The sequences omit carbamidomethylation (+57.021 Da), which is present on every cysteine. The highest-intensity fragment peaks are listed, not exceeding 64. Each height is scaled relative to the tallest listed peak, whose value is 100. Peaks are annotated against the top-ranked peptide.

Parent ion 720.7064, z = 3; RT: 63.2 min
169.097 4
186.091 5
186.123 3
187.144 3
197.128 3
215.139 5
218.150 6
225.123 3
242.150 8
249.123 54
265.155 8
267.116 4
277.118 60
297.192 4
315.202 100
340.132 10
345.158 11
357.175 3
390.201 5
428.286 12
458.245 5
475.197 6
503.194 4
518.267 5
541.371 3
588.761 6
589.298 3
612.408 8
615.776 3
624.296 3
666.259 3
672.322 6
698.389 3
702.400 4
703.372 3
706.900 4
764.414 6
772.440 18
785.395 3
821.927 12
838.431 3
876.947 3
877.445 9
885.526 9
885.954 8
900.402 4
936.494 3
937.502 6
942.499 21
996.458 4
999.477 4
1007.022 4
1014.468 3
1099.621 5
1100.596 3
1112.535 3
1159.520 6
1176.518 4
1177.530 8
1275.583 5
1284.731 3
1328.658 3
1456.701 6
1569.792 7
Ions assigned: internal-PA 169.097, internal-GK 186.123, y2 218.150, internal-LQ 242.150, a2 249.123, b2 277.118, y3-H2O 297.192, y3 315.202, internal-ICA 345.158, internal-LQD 357.175, b3 390.201, y4 428.286, internal-ICAL 458.245, y5 541.371, b10++ 588.761, y6 612.408, y13-NH3++ 698.389, y13++ 706.900, y14++ 764.414, y7 772.440, y15++ 821.927, y16-H2O++ 876.947, y16-NH3++ 877.445, y8 885.526, y16++ 885.954, y17++ 942.499, y18++ 1007.022, y10 1099.621, b10 1176.518, b11 1275.583, y12 1284.731
Hits:
1. FELQDDQGKDVICALIPAK, probability 0.99
PTMs: only the fixed ones; Molecular formula: C95H154N24O31S; Error: +1.9 ppm; Explained intensity: 74%; Cleavages seen: 16 of 18; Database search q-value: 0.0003; From protein: MD-2-related lipid-recognition domain-containing protein (PSYICH_LOCUS3732, A0A9P0G5H9); Taxon: Psylliodes chrysocephalus; Order not fixed by the main ion series: G8-K9, A18-K19

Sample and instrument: Taxon: Psylliodes chrysocephalus. Sample details: material: whole body, adult females (pool of 4). Proteolytic enzyme: trypsin. The peptide ions were fragmented by HCD; the mass spectrometer was Q Exactive.